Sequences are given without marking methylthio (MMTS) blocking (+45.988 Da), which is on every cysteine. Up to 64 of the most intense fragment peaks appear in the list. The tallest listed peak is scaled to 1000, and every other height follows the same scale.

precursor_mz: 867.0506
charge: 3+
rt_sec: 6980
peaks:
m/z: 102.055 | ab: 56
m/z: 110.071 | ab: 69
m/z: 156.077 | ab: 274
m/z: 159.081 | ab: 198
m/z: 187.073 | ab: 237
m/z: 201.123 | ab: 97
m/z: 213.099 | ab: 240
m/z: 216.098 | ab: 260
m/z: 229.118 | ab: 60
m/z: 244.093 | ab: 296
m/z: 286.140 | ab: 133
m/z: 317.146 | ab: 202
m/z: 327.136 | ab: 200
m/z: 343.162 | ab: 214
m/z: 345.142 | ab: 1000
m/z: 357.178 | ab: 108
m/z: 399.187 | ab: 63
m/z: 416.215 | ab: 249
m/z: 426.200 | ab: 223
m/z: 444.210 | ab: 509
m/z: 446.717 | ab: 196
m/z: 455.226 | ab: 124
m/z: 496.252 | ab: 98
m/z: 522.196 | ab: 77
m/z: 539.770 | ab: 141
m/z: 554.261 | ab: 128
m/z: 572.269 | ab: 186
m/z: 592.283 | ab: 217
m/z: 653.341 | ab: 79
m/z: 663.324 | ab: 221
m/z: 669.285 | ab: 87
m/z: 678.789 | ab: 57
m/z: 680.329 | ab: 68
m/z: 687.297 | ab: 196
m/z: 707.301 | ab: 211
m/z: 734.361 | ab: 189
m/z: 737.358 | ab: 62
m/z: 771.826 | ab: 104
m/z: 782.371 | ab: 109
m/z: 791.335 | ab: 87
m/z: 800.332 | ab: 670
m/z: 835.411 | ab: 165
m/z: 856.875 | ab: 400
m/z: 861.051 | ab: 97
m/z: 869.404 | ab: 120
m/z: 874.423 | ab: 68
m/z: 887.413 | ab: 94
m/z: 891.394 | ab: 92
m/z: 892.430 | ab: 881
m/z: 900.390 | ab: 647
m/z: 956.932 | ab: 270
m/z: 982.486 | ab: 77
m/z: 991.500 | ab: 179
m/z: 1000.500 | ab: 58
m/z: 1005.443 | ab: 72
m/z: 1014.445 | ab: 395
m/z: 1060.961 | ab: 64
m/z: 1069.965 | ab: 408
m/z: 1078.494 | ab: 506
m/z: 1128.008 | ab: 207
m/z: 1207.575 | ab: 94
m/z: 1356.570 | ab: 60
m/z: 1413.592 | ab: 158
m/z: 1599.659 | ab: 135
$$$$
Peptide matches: {"TGGEVQDLSLGEGCESVGTAAHELGH": "firm"}
Modified residues: only the fixed ones
Molecular formula: C105H167N31O42S2
Error: -1.0 ppm
Share of listed intensity explained: 89%
Cleavages seen: 22 of 25
From protein: Zinc metalloproteinase (HPBE_LOCUS23140, A0A183GKC3)
Observed mass: 2598.130 Da
Specificity: one end was not made by the enzyme
Peak identities: [(102.055, "immonium E"), (110.071, "immonium H"), (156.077, "y1"), (187.073, "int(GE)"), (201.123, "int(LS)"), (213.099, "y2"), (216.098, "b3"), (229.118, "int(EV)"), (244.093, "int(QD)"), (286.140, "int(GEV)"), (317.146, "a4"), (343.162, "int(VQD)"), (345.142, "b4"), (357.178, "int(EVQ)"), (416.215, "a5"), (426.200, "b5-H2O"), (444.210, "b5"), (446.717, "y9 2+"), (455.226, "y4"), (496.252, "y10 2+"), (539.770, "y11 2+"), (554.261, "b6-H2O"), (572.269, "b6"), (592.283, "y5"), (663.324, "y6"), (669.285, "b7-H2O"), (678.789, "y13 2+"), (687.297, "b7"), (707.301, "y14 2+"), (734.361, "y7"), (771.826, "y15 2+"), (782.371, "b8-H2O"), (791.335, "y16-H2O 2+"), (800.332, "y16 2+"), (835.411, "y8"), (856.875, "y17 2+"), (861.051, "precursor-H2O 3+"), (869.404, "b9-H2O"), (874.423, "y9-H2O"), (887.413, "b9"), (892.430, "y9"), (900.390, "y18 2+"), (956.932, "y19 2+"), (982.486, "b10-H2O"), (991.500, "y10"), (1000.500, "b10"), (1005.443, "y20-H2O 2+"), (1014.445, "y20 2+"), (1069.965, "y21-NH3 2+"), (1128.008, "y22 2+"), (1207.575, "y12"), (1356.570, "y13"), (1413.592, "y14"), (1599.659, "y16")]

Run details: Organism: Heligmosomoides polygyrus bakeri. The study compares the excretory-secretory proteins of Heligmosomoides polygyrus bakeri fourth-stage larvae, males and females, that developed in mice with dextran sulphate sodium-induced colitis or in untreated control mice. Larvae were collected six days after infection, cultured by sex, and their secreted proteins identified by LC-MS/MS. Conditions of this sample: material: excretory-secretory products; time: L4 stage (6 days post infection). The proteins underwent trypsin digestion. MS used: LTQ Orbitrap Elite.